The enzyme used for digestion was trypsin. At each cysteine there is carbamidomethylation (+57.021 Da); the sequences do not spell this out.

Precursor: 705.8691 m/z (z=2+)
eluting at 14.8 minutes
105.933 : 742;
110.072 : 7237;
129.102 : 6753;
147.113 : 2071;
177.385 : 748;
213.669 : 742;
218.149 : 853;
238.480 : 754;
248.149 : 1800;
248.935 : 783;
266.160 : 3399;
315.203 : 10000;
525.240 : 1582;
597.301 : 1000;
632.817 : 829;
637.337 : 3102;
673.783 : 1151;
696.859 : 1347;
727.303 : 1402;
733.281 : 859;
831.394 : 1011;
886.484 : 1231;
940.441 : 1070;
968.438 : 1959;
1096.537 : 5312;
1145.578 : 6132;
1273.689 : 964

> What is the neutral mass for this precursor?
1409.724 Da, which is the difference m/z − 1.00728 multiplied by 2.

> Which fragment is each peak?
147.113 → y1
218.149 → y2
315.203 → y3
886.484 → y8
1145.578 → y11
1273.689 → y12
637.337 → y12^2+
266.160 → b2
525.240 → b5
727.303 → b7
968.438 → b9
1096.537 → b10
597.301 → b11^2+
632.817 → b12^2+
129.102 → y1-H2O
248.149 → b2-H2O
940.441 → a9
696.859 → parent-H2O^2+
110.072 → H immonium

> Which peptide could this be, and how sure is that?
{"HKGSDSDQLKPAK": "firm, 99%"}

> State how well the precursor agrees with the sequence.
The m/z calculates to 705.8704, so the error is -1.9 ppm.

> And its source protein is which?
Electron transfer flavoprotein-ubiquinone oxidoreductase, mitochondrial (Etfdh, Q921G7), residues 487 to 499.

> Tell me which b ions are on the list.
b2, b5, b7, b9, b10, b11 and b12.

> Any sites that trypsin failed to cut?
1 skipped, after K2.